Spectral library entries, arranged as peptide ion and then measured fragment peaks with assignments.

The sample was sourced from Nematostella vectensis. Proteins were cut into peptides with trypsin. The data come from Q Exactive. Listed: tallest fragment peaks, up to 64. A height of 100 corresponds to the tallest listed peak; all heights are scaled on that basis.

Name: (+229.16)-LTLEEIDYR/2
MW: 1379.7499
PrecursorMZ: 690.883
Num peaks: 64
101.071 2
102.055 4 imm. E
110.071 14
112.050 2
112.087 2 imm. R-NH3
115.086 3
116.070 2
120.080 9
136.075 14 imm. Y
140.046 4
155.081 1
157.108 1 y1-H2O
158.092 6 y1-NH3
168.065 1
175.118 25 y1
176.159 5
188.159 4
206.092 4
215.138 2 int. TL
217.081 1
230.169 25 cleaved tag
241.081 1
251.102 2
264.693 2
287.191 1
289.161 2
301.095 1
315.258 7 a1
321.154 8 y2-NH3
338.181 100 y2
343.252 11 b1
376.274 8
399.748 1
400.274 3
433.294 2
436.181 2 y3-NH3
444.300 9 b2
453.205 1 y3
487.268 4
489.359 3
529.389 2 a3
557.383 6 b3
564.306 2
566.291 2 y4
586.338 2
588.427 2
600.363 6
614.335 1
622.791 2
644.298 3
658.432 2 a4
660.309 1
686.423 10 b4
695.329 3 y5
787.474 2 a5
815.466 13 b5
928.549 4 b6
937.454 3 y7
971.592 1
1038.504 5 y8
1043.577 29 b7
1151.589 4
1222.621 3
1223.624 15
Confidence in the match: 99%

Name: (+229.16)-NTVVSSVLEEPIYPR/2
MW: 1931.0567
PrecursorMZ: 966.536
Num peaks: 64
110.071 10
112.087 9 imm. R-NH3
136.075 14 imm. Y
175.118 22 y1
176.159 15
183.149 12 int. PI-CO
188.159 12
211.143 13 int. PI
230.170 73 cleaved tag
243.133 9 int. LE
255.144 37 y2-NH3
272.171 29 y2
316.217 20 a1
338.181 11
344.212 55 b1
376.275 6
401.233 11
417.265 21 a2
418.207 20 y3-NH3
427.249 6 b2-H2O
435.234 12 y3
445.259 67 b2
500.302 12
516.333 18 a3
526.317 10 b3-H2O
544.328 68 b3
623.322 8
643.396 37 b4
645.369 88 y5
726.372 6
730.427 18 b5
760.381 9
774.412 27 y6
797.448 6
799.449 14 b6-H2O
817.459 19 b6
825.440 12
847.413 7
898.518 21 b7-H2O
903.453 6 y7
916.528 23 b7
930.450 9
988.503 6
1016.538 11 y8
1029.611 19 b8
1059.537 8
1115.605 6 y9
1158.656 16 b9
1162.554 27
1202.638 10 y10
1287.696 18 b10
1289.672 27 y11
1388.739 21 y12
1389.741 46
1487.806 8 y13
1488.809 22
1588.850 7 y14
1589.860 25
1703.900 16
1757.916 12
1774.935 19
1775.935 100
1889.034 9
1915.050 26
Confidence in the match: 99%